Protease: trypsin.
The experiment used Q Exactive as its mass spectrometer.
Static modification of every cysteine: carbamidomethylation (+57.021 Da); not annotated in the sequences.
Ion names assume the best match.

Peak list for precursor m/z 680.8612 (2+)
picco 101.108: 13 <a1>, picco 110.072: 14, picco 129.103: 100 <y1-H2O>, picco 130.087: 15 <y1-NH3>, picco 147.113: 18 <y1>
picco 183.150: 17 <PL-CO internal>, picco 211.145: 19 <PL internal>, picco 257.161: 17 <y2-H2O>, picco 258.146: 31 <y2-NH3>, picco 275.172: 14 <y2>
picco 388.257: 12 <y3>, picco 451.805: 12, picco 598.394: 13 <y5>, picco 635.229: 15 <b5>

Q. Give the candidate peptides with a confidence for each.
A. KACCDKPLLQK [99%]

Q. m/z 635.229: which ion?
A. m/z 635.229 = b5; the first 5 residues (KACCD), charge 1+.

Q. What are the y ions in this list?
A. y1, y2, y3 and y5.

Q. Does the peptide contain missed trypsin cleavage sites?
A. The peptide has 1, after K1.